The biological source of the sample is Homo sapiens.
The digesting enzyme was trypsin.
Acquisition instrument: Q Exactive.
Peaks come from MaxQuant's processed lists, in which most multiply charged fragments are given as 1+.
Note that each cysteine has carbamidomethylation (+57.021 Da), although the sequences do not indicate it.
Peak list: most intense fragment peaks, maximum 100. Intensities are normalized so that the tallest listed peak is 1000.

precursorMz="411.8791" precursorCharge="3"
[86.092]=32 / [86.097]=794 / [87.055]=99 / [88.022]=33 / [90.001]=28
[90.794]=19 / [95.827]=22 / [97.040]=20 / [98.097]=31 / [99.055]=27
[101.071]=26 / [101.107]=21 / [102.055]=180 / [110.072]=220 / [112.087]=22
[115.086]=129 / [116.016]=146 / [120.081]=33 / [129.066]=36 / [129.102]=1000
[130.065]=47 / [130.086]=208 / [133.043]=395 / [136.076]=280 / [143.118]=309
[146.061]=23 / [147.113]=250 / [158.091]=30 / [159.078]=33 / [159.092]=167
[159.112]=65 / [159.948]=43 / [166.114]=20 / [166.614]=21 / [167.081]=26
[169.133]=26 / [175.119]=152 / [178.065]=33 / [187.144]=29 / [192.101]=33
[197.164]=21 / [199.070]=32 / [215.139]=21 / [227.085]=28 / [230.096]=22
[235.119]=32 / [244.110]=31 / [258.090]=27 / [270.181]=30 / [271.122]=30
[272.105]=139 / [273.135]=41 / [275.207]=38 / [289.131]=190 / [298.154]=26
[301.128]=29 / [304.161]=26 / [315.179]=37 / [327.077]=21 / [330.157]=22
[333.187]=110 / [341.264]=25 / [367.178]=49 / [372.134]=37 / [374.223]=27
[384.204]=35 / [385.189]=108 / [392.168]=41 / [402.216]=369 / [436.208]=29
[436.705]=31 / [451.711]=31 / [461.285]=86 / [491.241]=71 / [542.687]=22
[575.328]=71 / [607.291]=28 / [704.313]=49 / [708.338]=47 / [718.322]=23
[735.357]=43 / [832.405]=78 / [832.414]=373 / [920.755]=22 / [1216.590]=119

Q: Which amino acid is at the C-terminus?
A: Lysine, i.e. K.

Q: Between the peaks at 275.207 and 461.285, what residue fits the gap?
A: Gap 186.078: tryptophan (W), residue mass 186.079.

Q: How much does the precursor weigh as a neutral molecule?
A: The neutral mass is 1232.615 Da, from (m/z − 1.00728) × 3.

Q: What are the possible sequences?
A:
#1 CKIPCNWKK	0.99

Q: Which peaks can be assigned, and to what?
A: {"86.097": "imm L/I", "87.055": "imm N", "101.107": "imm K", "129.102": "y1-18", "130.086": "y1-17", "133.043": "a1", "147.113": "y1", "159.092": "imm W", "230.096": "int(PC-28)", "258.090": "int(PC)", "271.122": "b2-18", "272.105": "b2-17", "273.135": "int(NW-28)", "275.207": "y2", "289.131": "b2", "301.128": "int(NW)", "315.179": "int(WK)", "330.157": "b5^2", "372.134": "int(PCN)", "374.223": "a3", "384.204": "b3-18", "385.189": "b3-17", "402.216": "b3", "461.285": "y3", "575.328": "y4", "718.322": "y5-17", "735.357": "y5", "832.414": "y6"}